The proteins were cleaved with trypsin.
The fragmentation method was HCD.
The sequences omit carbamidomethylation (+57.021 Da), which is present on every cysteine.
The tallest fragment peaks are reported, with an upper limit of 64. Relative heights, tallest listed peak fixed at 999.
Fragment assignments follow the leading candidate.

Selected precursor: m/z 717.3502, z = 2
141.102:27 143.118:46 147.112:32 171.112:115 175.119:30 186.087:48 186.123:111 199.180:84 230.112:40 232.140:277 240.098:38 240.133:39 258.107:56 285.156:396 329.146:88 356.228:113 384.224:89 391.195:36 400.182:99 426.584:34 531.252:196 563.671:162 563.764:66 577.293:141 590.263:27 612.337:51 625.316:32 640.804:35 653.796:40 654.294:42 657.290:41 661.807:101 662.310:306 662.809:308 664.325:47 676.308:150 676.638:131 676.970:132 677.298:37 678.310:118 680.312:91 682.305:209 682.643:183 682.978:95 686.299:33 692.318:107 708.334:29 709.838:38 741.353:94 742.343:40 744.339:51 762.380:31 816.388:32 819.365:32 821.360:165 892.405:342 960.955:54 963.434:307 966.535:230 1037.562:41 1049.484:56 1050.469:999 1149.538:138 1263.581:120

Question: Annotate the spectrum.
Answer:
y1	175.119
y3	391.195
y5	577.293
y6	692.318
y7	821.360
y8	892.405
y9	963.434
y10	1050.469
y11	1149.538
y12	1263.581
b2	171.112
b3	285.156
b4	384.224
a2	143.118
a4	356.228
p-H2O^2	708.334
int(AN)	186.087
int(SAA)	230.112

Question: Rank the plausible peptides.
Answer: VANVSAAEDSVSQ[+0.9840]R
P(correct): 0.99

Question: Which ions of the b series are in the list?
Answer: b2, b3 and b4.

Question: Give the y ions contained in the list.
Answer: y1, y3, y5, y6, y7, y8, y9, y10, y11 and y12.

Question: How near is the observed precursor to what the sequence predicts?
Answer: Calculation gives m/z 717.3470, hence an error of +4.5 ppm.